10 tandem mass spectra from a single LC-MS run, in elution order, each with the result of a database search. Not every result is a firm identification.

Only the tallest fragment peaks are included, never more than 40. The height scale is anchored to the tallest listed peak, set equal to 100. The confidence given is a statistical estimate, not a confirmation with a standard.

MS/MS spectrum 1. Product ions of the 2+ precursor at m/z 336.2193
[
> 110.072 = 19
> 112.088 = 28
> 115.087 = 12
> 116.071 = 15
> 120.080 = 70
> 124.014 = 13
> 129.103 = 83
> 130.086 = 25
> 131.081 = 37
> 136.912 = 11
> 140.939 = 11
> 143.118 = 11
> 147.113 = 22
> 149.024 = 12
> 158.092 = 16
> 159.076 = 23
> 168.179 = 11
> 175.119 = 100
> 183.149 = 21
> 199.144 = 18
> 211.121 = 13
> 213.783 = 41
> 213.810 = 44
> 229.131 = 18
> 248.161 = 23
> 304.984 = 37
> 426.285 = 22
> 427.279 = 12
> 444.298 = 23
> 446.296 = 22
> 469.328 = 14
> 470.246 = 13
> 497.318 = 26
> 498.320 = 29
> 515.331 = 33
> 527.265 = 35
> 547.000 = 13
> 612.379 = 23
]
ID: no peptide assigned

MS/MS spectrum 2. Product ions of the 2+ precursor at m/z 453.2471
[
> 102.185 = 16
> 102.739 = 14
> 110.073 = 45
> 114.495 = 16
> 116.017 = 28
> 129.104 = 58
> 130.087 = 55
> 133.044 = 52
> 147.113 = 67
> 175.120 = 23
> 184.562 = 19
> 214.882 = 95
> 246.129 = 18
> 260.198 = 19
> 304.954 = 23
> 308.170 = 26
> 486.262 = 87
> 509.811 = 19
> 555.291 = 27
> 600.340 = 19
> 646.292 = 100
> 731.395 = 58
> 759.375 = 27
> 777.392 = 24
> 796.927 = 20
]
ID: RVTEC[Carbamidomethyl]LK (confidence 50%)
Fragment annotation: 147.113 is y1, 260.198 is y2, 486.262 is b4, 646.292 is b5, 759.375 is b6, 130.087 is y1-NH3

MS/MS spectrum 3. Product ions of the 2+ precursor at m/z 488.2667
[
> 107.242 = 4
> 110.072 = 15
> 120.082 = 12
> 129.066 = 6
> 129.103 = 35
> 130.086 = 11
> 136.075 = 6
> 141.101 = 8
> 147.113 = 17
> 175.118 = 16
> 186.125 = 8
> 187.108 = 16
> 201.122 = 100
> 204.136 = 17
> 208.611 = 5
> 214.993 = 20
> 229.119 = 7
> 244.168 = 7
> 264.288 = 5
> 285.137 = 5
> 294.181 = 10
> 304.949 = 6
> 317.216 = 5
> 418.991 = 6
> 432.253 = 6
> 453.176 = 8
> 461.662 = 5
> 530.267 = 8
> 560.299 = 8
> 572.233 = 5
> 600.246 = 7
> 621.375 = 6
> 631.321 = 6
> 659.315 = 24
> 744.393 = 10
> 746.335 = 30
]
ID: RFPEELGK (confidence 85%)
Fragment annotation: 147.113 is y1, 204.136 is y2, 317.216 is y3, 530.267 is b4, 659.315 is b5, 129.103 is y1-H2O, 130.086 is y1-NH3, 186.125 is y2-H2O, 187.108 is y2-NH3, 631.321 is a5, 120.082 is immonium F

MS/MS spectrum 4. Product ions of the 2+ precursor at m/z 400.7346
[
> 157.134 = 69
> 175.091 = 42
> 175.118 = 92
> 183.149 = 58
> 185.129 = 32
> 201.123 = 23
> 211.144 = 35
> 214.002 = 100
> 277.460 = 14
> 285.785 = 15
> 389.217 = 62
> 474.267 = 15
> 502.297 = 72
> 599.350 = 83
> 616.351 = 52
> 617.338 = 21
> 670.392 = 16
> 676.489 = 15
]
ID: not identified

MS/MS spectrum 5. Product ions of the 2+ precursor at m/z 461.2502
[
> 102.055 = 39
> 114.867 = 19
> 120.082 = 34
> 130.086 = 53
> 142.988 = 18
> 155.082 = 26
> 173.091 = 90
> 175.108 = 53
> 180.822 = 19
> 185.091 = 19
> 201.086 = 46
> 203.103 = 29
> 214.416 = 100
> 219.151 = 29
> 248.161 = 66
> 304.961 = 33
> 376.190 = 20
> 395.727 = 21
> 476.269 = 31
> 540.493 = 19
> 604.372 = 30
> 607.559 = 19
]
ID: no confident match

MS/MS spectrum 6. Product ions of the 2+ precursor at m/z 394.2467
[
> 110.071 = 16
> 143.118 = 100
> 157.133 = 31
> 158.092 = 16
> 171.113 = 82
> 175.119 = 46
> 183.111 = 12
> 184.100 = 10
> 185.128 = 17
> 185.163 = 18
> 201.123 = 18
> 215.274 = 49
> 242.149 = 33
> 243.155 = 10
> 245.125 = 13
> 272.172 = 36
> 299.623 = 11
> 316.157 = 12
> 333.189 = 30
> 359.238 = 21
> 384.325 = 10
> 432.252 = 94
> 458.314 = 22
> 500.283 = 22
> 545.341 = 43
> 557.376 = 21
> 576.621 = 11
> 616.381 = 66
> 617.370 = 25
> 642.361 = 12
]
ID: no peptide assigned

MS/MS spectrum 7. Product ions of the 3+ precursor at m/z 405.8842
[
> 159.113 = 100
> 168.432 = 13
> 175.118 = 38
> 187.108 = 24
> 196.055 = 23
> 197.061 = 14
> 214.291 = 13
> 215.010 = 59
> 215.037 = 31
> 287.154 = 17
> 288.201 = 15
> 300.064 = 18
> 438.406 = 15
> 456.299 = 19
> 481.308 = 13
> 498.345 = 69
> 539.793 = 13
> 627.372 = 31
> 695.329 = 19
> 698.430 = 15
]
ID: no peptide assigned

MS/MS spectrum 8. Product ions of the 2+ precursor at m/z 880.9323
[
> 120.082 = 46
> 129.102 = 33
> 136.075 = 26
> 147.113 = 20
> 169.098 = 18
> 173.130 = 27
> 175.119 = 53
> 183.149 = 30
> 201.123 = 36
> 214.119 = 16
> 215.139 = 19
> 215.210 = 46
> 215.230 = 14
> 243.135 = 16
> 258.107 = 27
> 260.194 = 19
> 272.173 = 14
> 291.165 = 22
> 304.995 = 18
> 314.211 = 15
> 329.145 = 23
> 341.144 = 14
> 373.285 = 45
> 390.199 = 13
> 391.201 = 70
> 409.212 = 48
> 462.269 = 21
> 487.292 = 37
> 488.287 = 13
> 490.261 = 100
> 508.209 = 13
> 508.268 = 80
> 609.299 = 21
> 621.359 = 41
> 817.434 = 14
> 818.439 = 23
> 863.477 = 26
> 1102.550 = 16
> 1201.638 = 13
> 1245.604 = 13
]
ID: no peptide assigned

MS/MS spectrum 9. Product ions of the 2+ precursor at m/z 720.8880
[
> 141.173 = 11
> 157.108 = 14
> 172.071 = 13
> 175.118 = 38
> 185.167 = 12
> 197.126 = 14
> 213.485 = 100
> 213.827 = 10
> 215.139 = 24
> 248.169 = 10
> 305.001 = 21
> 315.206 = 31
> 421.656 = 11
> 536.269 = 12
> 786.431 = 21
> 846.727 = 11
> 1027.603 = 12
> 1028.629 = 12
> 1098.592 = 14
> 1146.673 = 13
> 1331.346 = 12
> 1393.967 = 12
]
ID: no peptide assigned

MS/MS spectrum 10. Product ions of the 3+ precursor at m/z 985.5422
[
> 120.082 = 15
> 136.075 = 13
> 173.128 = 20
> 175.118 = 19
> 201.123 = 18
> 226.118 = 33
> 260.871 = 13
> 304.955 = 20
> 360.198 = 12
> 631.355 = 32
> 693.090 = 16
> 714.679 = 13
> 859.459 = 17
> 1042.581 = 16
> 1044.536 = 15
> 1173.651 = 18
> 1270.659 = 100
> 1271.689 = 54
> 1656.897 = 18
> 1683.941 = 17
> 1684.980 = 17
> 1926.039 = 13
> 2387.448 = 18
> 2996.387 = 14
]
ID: unidentified

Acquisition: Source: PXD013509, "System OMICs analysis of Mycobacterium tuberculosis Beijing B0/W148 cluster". The analysed material came from Mycobacterium tuberculosis. Proteogenomic and multi-omics characterisation of Mycobacterium tuberculosis strain RUS_B0, a representative of the Beijing B0/W148 cluster, compared with reference strain H37Rv. Label-free proteomics of cultured cells was combined with genome and RNA-seq data to find expression differences, correct gene start sites and identify new genes; the H37Rv proteome came from a separate dataset. Sample details: material: cells; medium: Middlebrook 7H9 with OADC; extract: whole-cell lysate, in-gel trypsin digest. The sample was digested using trypsin. Source instrument: Q Exactive.